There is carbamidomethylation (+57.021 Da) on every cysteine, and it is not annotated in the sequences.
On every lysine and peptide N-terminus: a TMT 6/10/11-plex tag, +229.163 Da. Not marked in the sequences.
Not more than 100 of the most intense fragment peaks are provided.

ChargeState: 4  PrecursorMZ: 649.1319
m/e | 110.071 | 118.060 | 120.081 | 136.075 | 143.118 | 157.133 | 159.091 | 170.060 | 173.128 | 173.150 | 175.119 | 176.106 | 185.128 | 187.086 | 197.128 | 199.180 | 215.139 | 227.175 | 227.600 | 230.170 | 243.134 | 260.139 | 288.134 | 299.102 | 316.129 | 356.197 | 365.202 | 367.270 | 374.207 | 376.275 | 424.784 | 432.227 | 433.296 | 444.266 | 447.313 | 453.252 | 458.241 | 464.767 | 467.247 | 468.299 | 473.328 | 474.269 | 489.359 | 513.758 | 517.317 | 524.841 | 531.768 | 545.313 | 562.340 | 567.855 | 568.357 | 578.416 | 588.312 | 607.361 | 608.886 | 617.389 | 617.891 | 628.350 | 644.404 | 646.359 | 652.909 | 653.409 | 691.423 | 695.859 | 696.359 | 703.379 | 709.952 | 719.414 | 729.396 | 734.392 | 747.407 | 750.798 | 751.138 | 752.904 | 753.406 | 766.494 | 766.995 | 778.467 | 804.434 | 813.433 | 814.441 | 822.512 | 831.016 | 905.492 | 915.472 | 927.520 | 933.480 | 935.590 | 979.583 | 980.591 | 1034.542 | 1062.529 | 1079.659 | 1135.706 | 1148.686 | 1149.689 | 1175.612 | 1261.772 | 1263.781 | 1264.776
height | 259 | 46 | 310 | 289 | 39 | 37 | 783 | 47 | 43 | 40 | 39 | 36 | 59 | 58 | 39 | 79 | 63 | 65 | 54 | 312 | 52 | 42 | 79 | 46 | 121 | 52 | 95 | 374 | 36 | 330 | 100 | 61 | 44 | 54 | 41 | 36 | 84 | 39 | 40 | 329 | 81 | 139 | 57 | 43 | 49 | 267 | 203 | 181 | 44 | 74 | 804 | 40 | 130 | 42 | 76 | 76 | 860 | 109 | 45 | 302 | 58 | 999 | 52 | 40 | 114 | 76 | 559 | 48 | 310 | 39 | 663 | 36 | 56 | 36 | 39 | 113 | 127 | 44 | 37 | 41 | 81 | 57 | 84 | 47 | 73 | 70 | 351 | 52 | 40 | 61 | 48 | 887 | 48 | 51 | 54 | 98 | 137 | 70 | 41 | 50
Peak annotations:
376.275 y1 +K
367.270 y2++ +K
424.784 y3++ +D
935.590 y4 +S
468.299 y4++
524.841 y5++ +L
1135.706 y6 +S
568.357 y6++
617.891 y7++ +V
653.409 y8++ +A
709.952 y9++ +L
766.494 y10++ +I
831.016 y11++ +E
432.227 b2 +DS
545.313 b3 +I
646.359 b4 +T
747.407 b5 +T
933.480 b6 +W
1062.529 b7 +E
1175.612 b8 +I
608.886 y7-H2O++
644.404 y8-H2O++
628.350 b4-H2O
729.396 b5-H2O
915.472 b6-H2O
517.317 a3
719.414 a5
905.492 a6
157.133 LA-CO internal
185.128 LA internal
197.128 IT-H2O internal
199.180 IL-CO internal
215.139 IT internal
227.175 IL internal
243.134 EI internal
260.139 TW-CO internal
288.134 TW internal
316.129 WE internal
159.091 W immonium
230.170 intact tag
766.995 y10++ isotope
Match: DSITTWEILAVSLSDKK, 0.99
Modifications: only the fixed ones
Molecular formula: C109[13C]12H200N23[15N]3O35
Precursor mass error: +0.1 ppm
Bonds covered: 15 of 16
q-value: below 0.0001
Precursor neutral mass: 2592.498 Da
Order taken from the database: D1-S2

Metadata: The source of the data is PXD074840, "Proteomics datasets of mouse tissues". Organism of origin: Mus musculus. Tissue-resolved proteome and N-glycoproteome atlas of adult male and female C57BL/6N mice across many tissues. Each tissue was analysed as a TMT 11-plex set of five males and five females plus a pooled reference. Sample conditions: strain: C57BL/6N; sex: male and female mixed in TMT set. Cleaved with trypsin. Which instrument and fragmentation? Orbitrap Exploris 240 and HCD.